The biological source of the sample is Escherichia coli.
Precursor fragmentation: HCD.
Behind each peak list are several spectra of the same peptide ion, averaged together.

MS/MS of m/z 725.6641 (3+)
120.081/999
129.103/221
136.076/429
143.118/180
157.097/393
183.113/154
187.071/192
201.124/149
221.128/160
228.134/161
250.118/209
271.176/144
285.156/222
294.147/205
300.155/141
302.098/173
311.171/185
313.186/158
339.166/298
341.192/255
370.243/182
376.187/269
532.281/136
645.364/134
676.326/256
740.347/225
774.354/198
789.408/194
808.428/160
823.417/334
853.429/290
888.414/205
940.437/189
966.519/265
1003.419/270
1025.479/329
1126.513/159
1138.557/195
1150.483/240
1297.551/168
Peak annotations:
| m/z | ion |
|---|---|
| 341.19 | y3 +HGK |
| 774.35 | y7 |
| 1003.42 | y9 +DN |
| 1150.48 | y10 +F |
| 1297.55 | y11 +F |
| 157.10 | b2 +VG |
| 228.13 | b3 +A |
| 285.16 | b4 +G |
| 676.33 | b7 +IN[Deamidated]Y |
| 1025.48 | b10 +TTF |
| 129.10 | a2 |
| 120.08 | Imm-F |
| 136.08 | Imm-Y |
Shortlist:
1. VGAGIN[Deamidated]YTTFFDNGFNDHGK, 99%
Modified residues: deamidation on N6
Molecular formula: C98H135N25O32
Calculated monoisotopic mass: 2173.9705 Da
Explained intensity: 44%